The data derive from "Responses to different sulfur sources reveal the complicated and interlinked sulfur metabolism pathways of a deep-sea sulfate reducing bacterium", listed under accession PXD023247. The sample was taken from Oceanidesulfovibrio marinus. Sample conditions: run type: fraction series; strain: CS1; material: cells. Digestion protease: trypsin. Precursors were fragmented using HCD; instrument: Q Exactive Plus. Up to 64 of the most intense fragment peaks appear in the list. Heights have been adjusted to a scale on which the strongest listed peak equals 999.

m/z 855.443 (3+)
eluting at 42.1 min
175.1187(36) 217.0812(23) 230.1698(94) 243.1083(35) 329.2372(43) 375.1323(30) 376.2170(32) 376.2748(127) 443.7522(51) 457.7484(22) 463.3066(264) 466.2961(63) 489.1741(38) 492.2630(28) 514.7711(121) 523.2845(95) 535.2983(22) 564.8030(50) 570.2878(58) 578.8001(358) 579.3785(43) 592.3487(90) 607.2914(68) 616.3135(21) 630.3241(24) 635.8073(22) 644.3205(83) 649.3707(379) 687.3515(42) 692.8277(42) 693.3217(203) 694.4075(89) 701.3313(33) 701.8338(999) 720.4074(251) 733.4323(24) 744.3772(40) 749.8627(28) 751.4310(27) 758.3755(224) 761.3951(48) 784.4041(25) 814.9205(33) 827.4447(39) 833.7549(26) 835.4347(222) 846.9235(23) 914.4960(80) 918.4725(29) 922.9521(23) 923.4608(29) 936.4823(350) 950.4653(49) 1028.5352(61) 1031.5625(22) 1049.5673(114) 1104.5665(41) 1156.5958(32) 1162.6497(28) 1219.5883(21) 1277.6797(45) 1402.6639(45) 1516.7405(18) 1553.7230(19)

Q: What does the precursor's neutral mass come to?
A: Computed: 2563.307 Da. Method: (m/z − 1.00728) × 3.

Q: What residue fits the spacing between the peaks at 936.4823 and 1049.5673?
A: Difference 113.0850, in line with leucine or isoleucine (L/I) (residue mass 113.0841).

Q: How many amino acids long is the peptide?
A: 19 amino acid residues.

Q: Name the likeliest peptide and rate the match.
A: [TMT6plex]-VHLDGYNQMDLLTDAGESK[TMT6plex] (high)

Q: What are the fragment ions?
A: int(TD) = 217.0812 | intact tag = 230.1698 | int(NQ) = 243.1083 | b1 = 329.2372 | int(QMD) = 375.1323 | b5++ = 376.2170 | y1 = 376.2748 | b6++ = 457.7484 | y2 = 463.3066 | b2 = 466.2961 | int(NQMD) = 489.1741 | b7++ = 514.7711 | b8-NH3++ = 570.2878 | b8++ = 578.8001 | b3 = 579.3785 | y3 = 592.3487 | b9-NH3++ = 635.8073 | b9++ = 644.3205 | y4 = 649.3707 | b10-H2O++ = 692.8277 | b10-NH3++ = 693.3217 | b4 = 694.4075 | b10++ = 701.8338 | y5 = 720.4074 | b11-NH3++ = 749.8627 | b5 = 751.4310 | b11++ = 758.3755 | b12++ = 814.9205 | y6 = 835.4347 | b6 = 914.4960 | y7-H2O = 918.4725 | b14++ = 922.9521 | b14++ isotope = 923.4608 | y7 = 936.4823 | b7 = 1028.5352 | y8-H2O = 1031.5625 | y8 = 1049.5673 | b8 = 1156.5958 | y9 = 1162.6497 | y10 = 1277.6797 | b10 = 1402.6639
Apparently also in the isolation window: [TMT6plex]-FDDTLEPEAFAAR, charge 2, m/z 855.93; its peaks: y1 = 175.1187 | b2 = 492.2630 | y5 = 535.2983 | b3 = 607.2914 | y7 = 761.3951 | b6 = 950.4653 | y10 = 1104.5665 | y11 = 1219.5883